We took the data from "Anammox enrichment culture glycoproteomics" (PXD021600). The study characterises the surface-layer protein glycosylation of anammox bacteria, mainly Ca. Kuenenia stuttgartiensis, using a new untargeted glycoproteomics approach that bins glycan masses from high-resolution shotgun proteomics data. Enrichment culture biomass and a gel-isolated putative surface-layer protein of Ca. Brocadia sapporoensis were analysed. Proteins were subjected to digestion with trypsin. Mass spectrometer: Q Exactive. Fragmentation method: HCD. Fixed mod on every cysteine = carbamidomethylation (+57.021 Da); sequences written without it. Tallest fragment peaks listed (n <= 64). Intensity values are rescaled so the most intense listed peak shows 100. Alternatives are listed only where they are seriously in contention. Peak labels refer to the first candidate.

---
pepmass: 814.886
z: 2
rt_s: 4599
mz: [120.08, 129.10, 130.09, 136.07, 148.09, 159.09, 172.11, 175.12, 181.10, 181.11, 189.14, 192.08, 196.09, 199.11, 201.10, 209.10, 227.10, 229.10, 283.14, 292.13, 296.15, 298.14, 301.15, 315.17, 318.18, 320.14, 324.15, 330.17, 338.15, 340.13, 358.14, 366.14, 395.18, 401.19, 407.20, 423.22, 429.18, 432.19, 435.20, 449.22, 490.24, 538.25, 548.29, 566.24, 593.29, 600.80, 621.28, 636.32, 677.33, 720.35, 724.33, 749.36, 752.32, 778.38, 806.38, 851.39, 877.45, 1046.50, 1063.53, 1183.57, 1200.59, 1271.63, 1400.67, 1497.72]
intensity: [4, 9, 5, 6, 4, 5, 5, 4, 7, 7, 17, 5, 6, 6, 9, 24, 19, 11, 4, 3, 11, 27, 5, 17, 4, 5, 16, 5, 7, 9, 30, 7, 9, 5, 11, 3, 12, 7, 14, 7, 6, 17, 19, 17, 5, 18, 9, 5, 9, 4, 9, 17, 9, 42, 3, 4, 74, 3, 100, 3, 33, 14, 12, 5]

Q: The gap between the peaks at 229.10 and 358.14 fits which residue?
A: They sit 129.04 apart, and that matches glutamate (E) (residue mass 129.04).

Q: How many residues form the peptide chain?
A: It contains 13 residues.

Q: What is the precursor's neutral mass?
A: The neutral mass is 1627.757 Da, from (m/z − 1.00728) × 2.

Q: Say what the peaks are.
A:
mz,ion
159.09,immonium W
175.12,y1
181.11,internal AH-CO
199.11,internal PE-CO
201.10,a2
209.10,internal AH
227.10,internal PE
229.10,b2
296.15,internal HW-CO
298.14,internal PEA
320.14,internal EAH-H2O
324.15,internal HW
330.17,internal TEV
338.15,internal EAH
340.13,b3-H2O
358.14,b3
395.18,internal AHW
401.19,a4
429.18,b4
435.20,y3
538.25,a5
566.24,b5
600.80,y9++
621.28,internal PEAHW
636.32,y10++
724.33,a6
749.36,y12++
752.32,b6
806.38,precursor-NH3++
877.45,y7
1046.50,y8-NH3
1063.53,y8
1183.57,y9-NH3
1200.59,y9
1271.63,y10
1400.67,y11
1497.72,y12

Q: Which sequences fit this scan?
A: MPEAHWLTEVMER, 0.99

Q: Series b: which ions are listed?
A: b2, b3, b4, b5 and b6.